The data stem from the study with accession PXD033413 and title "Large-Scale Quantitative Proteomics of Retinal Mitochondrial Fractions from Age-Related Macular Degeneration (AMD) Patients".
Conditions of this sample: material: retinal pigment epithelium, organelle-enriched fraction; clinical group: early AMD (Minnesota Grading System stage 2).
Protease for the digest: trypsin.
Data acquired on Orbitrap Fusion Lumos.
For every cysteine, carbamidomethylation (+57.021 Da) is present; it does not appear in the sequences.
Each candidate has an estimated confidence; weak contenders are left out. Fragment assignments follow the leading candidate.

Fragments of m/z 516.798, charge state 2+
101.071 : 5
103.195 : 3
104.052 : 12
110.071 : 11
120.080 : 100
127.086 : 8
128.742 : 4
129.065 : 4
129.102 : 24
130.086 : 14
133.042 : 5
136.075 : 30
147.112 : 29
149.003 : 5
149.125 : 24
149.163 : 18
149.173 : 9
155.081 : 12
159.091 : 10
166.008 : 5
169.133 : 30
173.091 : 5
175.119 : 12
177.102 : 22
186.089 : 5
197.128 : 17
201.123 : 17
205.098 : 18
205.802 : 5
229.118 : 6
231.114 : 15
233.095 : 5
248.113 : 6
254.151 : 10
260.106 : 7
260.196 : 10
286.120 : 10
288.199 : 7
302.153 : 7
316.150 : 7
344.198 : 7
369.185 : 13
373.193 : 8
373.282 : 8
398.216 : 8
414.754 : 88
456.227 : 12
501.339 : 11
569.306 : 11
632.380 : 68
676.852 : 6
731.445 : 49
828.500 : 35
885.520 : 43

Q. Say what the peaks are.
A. y1 (147.112) | y2 (260.196) | y3 (373.282) | y4 (501.339) | y5 (632.380) | y6 (731.445) | y7 (828.500) | y7++ (414.754) | y8 (885.520) | b2 (205.098) | b3 (302.153) | y1-H2O (129.102) | y1-NH3 (130.086) | a2 (177.102) | internal-GP-CO (127.086) | internal-GP (155.081) | internal-PV-CO (169.133) | internal-PV (197.128) | internal-VM (231.114) | internal-GPV (254.151) | internal-MQ (260.106) | internal-MQI (373.193) | internal-PVMQ (456.227) | imm Q (101.071) | imm M (104.052) | imm F (120.080)

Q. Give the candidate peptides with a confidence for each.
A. FGPVMQILK
Assignment confidence: 99%